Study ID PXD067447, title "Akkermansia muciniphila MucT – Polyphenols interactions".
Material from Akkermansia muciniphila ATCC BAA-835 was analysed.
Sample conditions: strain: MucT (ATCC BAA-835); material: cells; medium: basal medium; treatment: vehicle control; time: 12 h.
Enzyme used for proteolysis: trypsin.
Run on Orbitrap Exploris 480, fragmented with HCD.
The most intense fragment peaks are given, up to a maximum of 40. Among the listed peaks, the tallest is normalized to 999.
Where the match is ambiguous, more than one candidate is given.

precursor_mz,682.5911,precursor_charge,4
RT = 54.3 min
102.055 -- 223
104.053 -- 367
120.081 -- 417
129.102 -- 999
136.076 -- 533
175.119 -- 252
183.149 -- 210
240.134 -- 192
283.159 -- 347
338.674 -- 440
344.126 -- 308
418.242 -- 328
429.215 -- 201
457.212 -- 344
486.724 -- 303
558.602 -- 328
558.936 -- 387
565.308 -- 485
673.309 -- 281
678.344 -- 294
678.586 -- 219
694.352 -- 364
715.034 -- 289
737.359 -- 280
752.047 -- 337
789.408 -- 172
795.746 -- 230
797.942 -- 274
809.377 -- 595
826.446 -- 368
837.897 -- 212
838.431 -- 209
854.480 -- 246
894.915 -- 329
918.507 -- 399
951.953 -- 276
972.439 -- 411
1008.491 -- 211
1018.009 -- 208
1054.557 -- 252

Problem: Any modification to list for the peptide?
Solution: Yes. Reportable: cyclisation to pyroglutamate on the N-terminus.

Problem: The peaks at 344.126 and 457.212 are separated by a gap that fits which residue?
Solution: Gap of 113.086 observed, consistent with residue mass 113.084 for leucine or isoleucine (L/I).

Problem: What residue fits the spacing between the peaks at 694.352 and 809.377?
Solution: The spacing of 115.025 matches aspartate (D), whose residue mass is 115.027.

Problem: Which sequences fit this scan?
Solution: [-17.0265]-QTMLQKLLDAEKEMLYDEFKDR
Match probability: 0.99

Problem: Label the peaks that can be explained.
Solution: {"175.12": "y1", "418.24": "y3", "565.31": "y4", "283.16": "y4 2+", "694.35": "y5", "809.38": "y6", "972.44": "y7", "486.72": "y7 2+", "673.31": "y10 2+", "737.36": "y11 2+", "558.60": "y13 3+", "894.92": "y14 2+", "715.03": "y17 3+", "344.13": "b3", "457.21": "b4", "826.45": "b7", "1054.56": "b9", "338.67": "y5-H2O 2+", "1008.49": "b17-H2O 2+", "429.22": "a4", "678.34": "prec-NH3 4+", "102.06": "imm. E", "104.05": "imm. M", "120.08": "imm. F", "136.08": "imm. Y", "558.94": "y13 3+ iso1"}

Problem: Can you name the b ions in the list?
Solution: b3, b4, b7 and b9.

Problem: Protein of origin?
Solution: Transcription termination/antitermination protein NusA (nusA, B2UQQ4), residues 117 to 138.

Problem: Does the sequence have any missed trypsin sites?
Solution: 3 missed, following K6, K12 and K20.

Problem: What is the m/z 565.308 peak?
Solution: Peak m/z 565.308 -> y4: the last 4 residues (FKDR), charge 1+.